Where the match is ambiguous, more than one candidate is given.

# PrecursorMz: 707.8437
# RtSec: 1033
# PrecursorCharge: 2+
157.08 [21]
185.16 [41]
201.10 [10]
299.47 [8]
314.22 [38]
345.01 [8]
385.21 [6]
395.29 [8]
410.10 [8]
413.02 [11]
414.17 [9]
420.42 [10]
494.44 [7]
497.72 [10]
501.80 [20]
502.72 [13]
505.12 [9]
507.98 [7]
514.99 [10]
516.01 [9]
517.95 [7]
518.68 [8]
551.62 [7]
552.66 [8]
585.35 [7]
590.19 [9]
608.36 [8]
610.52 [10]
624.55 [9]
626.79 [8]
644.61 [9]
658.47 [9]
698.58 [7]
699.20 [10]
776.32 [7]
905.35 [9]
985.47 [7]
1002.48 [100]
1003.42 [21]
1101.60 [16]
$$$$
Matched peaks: 905.35: y8 | 1002.48: y9 +P | 501.80: y9(2+) | 1101.60: y10 +V | 551.62: y10(2+) | 185.16: b2 +AL | 314.22: b3 +E | 413.02: b4 +V | 624.55: b6 +PN | 985.47: y9-NH3 | 395.29: b4-H2O | 157.08: a2 | 385.21: a4 | 699.20: parent-H2O(2+) | 1003.42: y9+i
Peptide call: ALEVPNSDEANQK (confidence 85%); or something else (confidence 15%)
Modified residues: none; Calculated monoisotopic mass: 1413.6736 Da; Backbone bonds with an ion: 5 of 12; Protein: Chemotaxis protein CheA (Ccel_2027, B8I3N0); Protein positions: 616-628; Organism: Ruminiclostridium cellulolyticum; Neutral mass: 1413.673 Da; Peptide ends: one end was not made by the enzyme; Residues whose order the peaks leave open: A1-L2, S7-K13

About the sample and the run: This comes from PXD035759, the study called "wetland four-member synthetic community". Cell pellets lysed in SDS/DTT buffer at 60 °C, TCA/acetone precipitation, filter-aided sample preparation with Trypsin/LysC digestion; 2D-LC-MS/MS, label-free, on an Orbitrap instrument. Experimental condition: organism: Ruminiclostridium cellulolyticum + Desulfovibrio vulgaris + Methanospirillum hungatei + Methanosaeta concilii; strain: H10 + Hildenborough + JF-1 + GP6; material: cells (quad-culture cell pellet); medium: modified VM medium with 10 g/L cellulose. Digestion was done with trypsin. The fragmentation method was HCD, and the measurements were made on LTQ Orbitrap Elite. The fragment scans are low resolution (about ±0.5 m/z).